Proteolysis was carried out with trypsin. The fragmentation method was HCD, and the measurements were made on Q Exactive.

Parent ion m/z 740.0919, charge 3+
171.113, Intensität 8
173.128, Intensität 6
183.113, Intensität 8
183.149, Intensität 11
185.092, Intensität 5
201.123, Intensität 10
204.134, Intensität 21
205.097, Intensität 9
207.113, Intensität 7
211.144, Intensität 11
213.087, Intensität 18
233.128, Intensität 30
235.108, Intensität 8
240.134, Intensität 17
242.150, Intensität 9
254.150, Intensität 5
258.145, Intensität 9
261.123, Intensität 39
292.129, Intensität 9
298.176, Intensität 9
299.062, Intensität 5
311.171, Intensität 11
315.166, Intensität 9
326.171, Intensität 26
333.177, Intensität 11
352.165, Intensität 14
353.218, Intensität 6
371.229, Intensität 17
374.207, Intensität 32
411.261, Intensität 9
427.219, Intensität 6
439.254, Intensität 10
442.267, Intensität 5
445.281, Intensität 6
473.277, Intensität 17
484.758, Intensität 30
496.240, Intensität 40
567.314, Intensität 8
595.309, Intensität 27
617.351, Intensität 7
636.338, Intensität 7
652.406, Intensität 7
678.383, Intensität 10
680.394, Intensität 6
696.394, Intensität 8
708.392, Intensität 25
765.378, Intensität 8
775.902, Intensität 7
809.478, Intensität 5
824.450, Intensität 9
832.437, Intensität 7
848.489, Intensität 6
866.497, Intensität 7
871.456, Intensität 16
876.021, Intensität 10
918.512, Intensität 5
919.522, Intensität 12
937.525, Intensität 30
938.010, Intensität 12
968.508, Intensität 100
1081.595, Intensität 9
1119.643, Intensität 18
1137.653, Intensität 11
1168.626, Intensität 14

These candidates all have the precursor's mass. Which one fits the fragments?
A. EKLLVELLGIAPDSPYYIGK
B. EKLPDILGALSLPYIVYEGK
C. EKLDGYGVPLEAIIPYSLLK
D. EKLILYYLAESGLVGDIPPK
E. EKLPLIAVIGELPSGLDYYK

Selected: B, EKLPDILGALSLPYIVYEGK. The b and y ions that match come to 3 for A, 16 for B, 2 for C, 3 for D and 2 for E.

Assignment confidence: 0.90
Assignments:
204.134 y2 +GK
333.177 y3 +E
496.240 y4 +Y
595.309 y5 +V
708.392 y6 +I
871.456 y7 +Y
968.508 y8 +P
484.758 y8++
1081.595 y9 +L
1168.626 y10 +S
258.145 b2 +EK
371.229 b3 +L
696.394 b6 +PDI
809.478 b7 +L
866.497 b8 +G
1137.653 b11 +ALS
315.166 y3-H2O
240.134 b2-H2O
353.218 b3-H2O
678.383 b6-H2O
848.489 b8-H2O
919.522 b9-H2O
1119.643 b11-H2O
171.113 int. LG
173.128 int. LS-CO
183.113 int. LS-H2O
183.149 int. LP-CO
185.092 int. PD-CO
201.123 int. LS
211.144 int. LP
213.087 int. PD
233.128 int. PY-CO
242.150 int. LGA
261.123 int. PY
298.176 int. SLP
326.171 int. LPD
374.207 int. LPY
411.261 int. LSLP
439.254 int. LPDI
473.277 int. PYIV
567.314 int. PDILGA
636.338 int. PYIVY
765.378 int. PYIVYE